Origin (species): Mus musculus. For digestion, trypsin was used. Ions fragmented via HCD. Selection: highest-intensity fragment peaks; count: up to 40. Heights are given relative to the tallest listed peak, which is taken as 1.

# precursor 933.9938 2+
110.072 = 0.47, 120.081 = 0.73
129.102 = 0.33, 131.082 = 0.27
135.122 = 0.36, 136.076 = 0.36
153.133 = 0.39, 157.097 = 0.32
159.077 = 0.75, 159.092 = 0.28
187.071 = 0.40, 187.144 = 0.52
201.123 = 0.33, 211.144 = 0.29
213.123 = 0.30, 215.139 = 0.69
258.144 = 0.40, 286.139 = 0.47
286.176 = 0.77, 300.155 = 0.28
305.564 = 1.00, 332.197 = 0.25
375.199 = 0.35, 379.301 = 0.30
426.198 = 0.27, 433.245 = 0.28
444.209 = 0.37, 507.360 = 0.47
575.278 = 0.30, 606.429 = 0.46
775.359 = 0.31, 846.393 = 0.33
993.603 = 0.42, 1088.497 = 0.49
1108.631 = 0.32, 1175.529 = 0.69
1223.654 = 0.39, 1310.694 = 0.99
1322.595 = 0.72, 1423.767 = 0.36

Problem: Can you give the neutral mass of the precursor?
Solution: Subtract 1.00728 from the m/z and multiply the result by 2: 1865.973 Da.

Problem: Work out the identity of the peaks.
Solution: y12 1310.694; b2 159.077; y4 507.360; int. VGE 286.139; y5 606.429; y9 993.603; b3 258.144; y11 1223.654; y1 153.133; b5 444.209; y1-H2O 135.122; y13 1423.767; y10 1108.631; y3 379.301; int. GEL 300.155; a2 131.082; b5-H2O 426.198

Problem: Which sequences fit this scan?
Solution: SAVGELSDDSSNVVQLIK(+6)
Conf.: confident, 99%

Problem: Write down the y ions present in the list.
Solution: y1, y3, y4, y5, y9, y10, y11, y12 and y13.

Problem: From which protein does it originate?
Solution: Integrin beta-2 (Itgb2, P11835), residues 341 to 358.

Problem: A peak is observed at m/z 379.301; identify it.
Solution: The peak at m/z 379.301 belongs to y3, i.e. the last 3 residues (LIK), charge 1+.